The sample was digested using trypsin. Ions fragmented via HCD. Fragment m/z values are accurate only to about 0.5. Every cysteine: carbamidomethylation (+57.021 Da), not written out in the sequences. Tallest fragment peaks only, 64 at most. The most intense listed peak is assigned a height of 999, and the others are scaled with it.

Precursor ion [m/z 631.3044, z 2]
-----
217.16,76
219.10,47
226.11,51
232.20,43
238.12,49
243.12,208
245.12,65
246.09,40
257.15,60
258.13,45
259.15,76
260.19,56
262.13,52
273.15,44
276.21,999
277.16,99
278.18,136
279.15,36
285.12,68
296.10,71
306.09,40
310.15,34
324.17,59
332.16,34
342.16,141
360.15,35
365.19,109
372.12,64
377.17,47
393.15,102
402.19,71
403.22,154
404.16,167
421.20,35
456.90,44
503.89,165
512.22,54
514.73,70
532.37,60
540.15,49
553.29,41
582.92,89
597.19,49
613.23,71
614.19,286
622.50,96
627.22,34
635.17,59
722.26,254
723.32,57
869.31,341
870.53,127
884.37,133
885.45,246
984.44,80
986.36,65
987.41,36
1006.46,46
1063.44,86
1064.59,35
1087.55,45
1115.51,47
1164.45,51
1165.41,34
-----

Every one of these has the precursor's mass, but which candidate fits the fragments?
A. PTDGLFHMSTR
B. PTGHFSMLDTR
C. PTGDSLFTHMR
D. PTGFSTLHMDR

It is B, PTGHFSMLDTR.

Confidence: firm
Ion assignments: b3-H2O at 238.12, y2-NH3 at 259.15, y2 at 276.21, a4 at 365.19, b4 at 393.15, y8 2+ at 503.89, a5 at 512.22, y9 2+ at 532.37, b5 at 540.15, y10 2+ at 582.92, p-H2O 2+ at 622.50, b6 at 627.22, y5 at 635.17, y6 at 722.26, y6 13C at 723.32, y7 at 869.31, b9 at 986.36, b9 13C at 987.41, y8 at 1006.46, y9 at 1063.44, y9 13C at 1064.59, b10 at 1087.55, y10 at 1164.45, y10 13C at 1165.41